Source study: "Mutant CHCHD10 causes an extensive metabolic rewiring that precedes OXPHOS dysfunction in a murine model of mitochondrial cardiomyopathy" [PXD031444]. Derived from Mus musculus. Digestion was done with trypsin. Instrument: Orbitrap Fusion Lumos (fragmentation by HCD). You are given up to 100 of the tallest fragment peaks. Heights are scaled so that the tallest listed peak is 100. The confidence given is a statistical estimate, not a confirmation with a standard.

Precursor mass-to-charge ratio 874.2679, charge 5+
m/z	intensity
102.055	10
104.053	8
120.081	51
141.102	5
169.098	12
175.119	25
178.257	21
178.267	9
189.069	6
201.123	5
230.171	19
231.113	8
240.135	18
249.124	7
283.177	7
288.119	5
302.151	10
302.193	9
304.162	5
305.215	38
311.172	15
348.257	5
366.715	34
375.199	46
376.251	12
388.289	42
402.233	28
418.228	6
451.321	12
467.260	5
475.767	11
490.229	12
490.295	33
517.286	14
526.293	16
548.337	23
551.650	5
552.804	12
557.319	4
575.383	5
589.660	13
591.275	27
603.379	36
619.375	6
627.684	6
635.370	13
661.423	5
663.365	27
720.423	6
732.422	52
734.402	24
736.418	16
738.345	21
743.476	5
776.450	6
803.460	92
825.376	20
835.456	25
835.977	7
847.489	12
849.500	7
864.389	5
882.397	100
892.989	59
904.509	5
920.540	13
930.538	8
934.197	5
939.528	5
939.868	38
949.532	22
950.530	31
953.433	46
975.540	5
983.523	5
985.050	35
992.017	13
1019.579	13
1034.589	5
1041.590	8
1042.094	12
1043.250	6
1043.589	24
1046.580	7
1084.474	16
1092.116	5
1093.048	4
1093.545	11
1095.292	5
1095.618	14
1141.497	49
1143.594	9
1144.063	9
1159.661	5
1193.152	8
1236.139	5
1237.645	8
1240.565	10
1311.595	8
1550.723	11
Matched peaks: 175.119 y1; 304.162 y2; 375.199 y3; 490.229 y4; 591.275 y5; 738.345 y6; 825.376 y7; 882.397 y8; 953.433 y9; 1084.474 y10; 1141.497 y11; 1240.565 y12; 1311.595 y13; 1550.723 y16; 992.017 y17++; 1093.048 y19++; 376.251 b1; 490.295 b2; 603.379 b3; 732.422 b4; 803.460 b5; 950.530 b6; 1237.645 b9; 892.989 b11++; 949.532 b12++; 985.050 b13++; 1041.590 b14++; 1092.116 b15++; 1193.152 b17++; 939.868 b18+++; 1019.579 b21+++; 1043.250 b22+++; 1095.292 b24+++; 864.389 y8-H2O; 348.257 a1; 575.383 a3; 141.102 int PA-CO; 169.098 int PA; 189.069 int GM; 231.113 int FT-H2O; 240.135 int PAA; 249.124 int FT; 288.119 int TAD; 311.172 int PAAA; 467.260 int PAAAVG; 548.337 int DK[+304.2071]; 619.375 int ADK[+304.2071]; 635.370 int SDK[+304.2071]; 661.423 int K[+304.2071]DI; 663.365 int DK[+304.2071]D; 720.423 int TADK[+304.2071]; 734.402 int ADK[+304.2071]D; 736.418 int TSDK[+304.2071]; 776.450 int DK[+304.2071]DI; 102.055 E immonium; 104.053 M immonium; 120.081 F immonium; 305.215 cleaved tag; 1042.094 b14++ isotope; 1093.545 y19++ isotope; 1095.618 b24+++ isotope
Match: [+304.2071]-ANLEAFTADK[+304.2071]DIAITSDK[+304.2071]PAAAVGMAGSFTDAER
ID confidence: 99%
Modified residues: a TMTpro tag on the N-terminus, a TMTpro tag on K10 and a TMTpro tag on K18 | Molecular formula: C172[13C]21H311N43[15N]6O62S | Calculated mass: 4366.2937 Da | Source protein: Kinesin-1 heavy chain (Kif5b, Q61768) | Residues: 385-418 | Observed mass: 4366.303 Da